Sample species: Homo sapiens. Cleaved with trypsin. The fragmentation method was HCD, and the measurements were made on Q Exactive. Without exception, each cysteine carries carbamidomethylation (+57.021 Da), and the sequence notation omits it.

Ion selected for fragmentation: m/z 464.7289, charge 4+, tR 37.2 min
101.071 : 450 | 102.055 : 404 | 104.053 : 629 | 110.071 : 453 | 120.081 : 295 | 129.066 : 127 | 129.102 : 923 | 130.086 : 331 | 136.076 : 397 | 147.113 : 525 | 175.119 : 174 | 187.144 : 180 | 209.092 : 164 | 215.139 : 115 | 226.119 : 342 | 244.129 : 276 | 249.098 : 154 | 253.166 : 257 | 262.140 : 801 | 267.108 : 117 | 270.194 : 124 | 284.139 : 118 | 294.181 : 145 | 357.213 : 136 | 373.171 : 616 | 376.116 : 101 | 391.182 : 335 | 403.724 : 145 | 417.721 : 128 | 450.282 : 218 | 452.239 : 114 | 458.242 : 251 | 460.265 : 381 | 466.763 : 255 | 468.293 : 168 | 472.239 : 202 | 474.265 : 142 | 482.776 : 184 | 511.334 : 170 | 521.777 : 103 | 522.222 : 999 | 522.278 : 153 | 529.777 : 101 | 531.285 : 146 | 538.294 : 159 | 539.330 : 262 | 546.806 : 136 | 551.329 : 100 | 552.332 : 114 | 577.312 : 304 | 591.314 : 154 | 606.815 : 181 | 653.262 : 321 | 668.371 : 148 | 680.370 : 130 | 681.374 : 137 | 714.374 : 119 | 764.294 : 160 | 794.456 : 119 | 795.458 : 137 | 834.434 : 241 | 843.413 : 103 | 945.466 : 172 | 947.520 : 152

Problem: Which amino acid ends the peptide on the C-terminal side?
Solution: Lysine, K.

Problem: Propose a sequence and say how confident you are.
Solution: DKLDKYAIQQMMEDK
ID confidence: 99%

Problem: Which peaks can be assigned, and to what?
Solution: 101.071 is imm Q | 102.055 is imm E | 104.053 is imm M | 129.102 is y_1-H2O | 130.086 is y_1-NH3 | 136.076 is imm Y | 147.113 is y_1 | 226.119 is b_2-H2O | 244.129 is b_2 | 262.140 is y_2 | 357.213 is b_3 | 373.171 is y_3-H2O | 376.116 is internal MED | 391.182 is y_3 | 417.721 is b_7++ | 472.239 is b_4 | 474.265 is b_8++ | 522.222 is y_4 | 529.777 is b_9-NH3++ | 538.294 is b_9++ | 653.262 is y_5 | 764.294 is y_6-NH3 | 834.434 is b_7 | 947.520 is b_8
Probable second peptide in the scan: LRPTAEETLEHPWFK, 4+, precursor 464.25. Ions: 270.194 is b_2 | 294.181 is y_2 | 468.293 is b_4 | 539.330 is b_5 | 577.312 is y_4 | 668.371 is b_6 | 714.374 is y_5 | 843.413 is y_6